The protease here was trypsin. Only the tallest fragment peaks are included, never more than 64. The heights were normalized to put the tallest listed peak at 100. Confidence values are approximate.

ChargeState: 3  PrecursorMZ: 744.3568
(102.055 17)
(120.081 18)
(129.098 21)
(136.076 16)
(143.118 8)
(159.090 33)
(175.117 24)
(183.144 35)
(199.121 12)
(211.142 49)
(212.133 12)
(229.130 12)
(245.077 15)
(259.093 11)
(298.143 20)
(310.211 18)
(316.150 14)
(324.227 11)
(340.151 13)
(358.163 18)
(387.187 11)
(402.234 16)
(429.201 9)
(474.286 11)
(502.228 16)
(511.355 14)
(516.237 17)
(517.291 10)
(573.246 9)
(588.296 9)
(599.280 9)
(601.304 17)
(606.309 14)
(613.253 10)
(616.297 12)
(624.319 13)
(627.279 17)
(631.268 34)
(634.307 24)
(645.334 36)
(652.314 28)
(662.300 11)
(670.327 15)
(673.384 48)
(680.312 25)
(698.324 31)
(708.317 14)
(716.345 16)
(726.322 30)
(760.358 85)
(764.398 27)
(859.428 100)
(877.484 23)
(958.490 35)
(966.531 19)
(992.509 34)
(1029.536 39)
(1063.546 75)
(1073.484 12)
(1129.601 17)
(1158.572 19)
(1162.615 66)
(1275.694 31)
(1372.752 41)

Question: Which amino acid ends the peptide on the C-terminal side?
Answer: Arginine (R)

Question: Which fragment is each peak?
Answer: y7 at 859.428; y6 at 760.358; y9 at 1029.536; y5 at 645.334; y8 at 958.490; Imm-W at 159.090; y1 at 175.117; b3-H2O at 298.143; y10 at 1158.572; Imm-E at 102.055; b4 at 502.228; b3 at 316.150; b9 at 1073.484; b5-NH3 at 613.253

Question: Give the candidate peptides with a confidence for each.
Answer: DSLWQSENLEAVVDQDVQR (prob. 99%)

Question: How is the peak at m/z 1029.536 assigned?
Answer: Peak at m/z 1029.536, assigned y9: the last 9 residues (AVVDQDVQR), charge 1+.